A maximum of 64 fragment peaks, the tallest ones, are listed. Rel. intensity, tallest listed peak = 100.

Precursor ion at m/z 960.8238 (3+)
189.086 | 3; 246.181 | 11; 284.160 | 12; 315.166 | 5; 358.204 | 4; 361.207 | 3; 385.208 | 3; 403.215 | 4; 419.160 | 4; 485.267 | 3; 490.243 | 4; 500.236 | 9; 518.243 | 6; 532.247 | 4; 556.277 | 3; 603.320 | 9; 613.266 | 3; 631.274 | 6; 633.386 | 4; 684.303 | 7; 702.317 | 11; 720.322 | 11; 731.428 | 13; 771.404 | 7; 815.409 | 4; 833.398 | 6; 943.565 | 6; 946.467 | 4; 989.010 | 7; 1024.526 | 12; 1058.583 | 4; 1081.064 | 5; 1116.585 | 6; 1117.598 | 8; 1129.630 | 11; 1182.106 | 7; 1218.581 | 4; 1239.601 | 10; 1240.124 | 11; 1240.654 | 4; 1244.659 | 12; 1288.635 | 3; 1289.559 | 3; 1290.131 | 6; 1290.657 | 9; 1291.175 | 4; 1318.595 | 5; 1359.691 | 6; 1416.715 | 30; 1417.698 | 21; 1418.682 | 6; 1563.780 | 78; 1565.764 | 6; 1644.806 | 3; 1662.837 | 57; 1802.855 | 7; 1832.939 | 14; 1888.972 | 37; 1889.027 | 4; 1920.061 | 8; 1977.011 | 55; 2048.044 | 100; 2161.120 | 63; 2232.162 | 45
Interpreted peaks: 246.181 is y2 +VK, 361.207 is y3 +D, 490.243 is y4 +E, 603.320 is y5 +L, 731.428 is y6 +K, 943.565 is y8 +LV, 1058.583 is y9 +D, 1129.630 is y10 +A, 1244.659 is y11 +D, 1359.691 is y12 +D, 1416.715 is y13 +G, 1563.780 is y14 +F, 1662.837 is y15 +V, 1832.939 is y17 +GI, 1977.011 is y19 +SG, 989.010 is y19^2+, 2048.044 is y20 +A, 1024.526 is y20^2+, 2161.120 is y21 +I, 1081.064 is y21^2+, 2232.162 is y22 +A, 1116.585 is y22^2+, 1182.106 is y23^2+ +M, 1239.601 is y24^2+ +D, 1290.131 is y25^2+ +T, 189.086 is b2 +ST, 403.215 is b4 +LT, 518.243 is b5 +D, 720.322 is b7 +MA, 833.398 is b8 +I, 1218.581 is b13, 1644.806 is y15-18, 284.160 is b3-18, 385.208 is b4-18, 500.236 is b5-18, 631.274 is b6-18, 702.317 is b7-18, 815.409 is b8-18, 315.166 is int SGGI
Candidate: STLTDMAIASGGIVFGDDADLVKLEDVK (prob. 0.99)
Mods: none
Chemical formula: C125H206N30O45S
Error: +0.8 ppm
Species: Drosophila melanogaster
Measured neutral mass: 2879.450 Da
Residues whose order the peaks leave open: S1-T2, S10-G11, G12-I13, L21-V22, V27-K28

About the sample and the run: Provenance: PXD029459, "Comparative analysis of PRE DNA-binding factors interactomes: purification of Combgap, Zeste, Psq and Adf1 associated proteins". Origin (species): Drosophila melanogaster. Sample details: strain: S2 cells; material: nuclear extract; extract: immunoprecipitation eluate. The proteins were cleaved with trypsin. Instrument of acquisition: Orbitrap Fusion Lumos.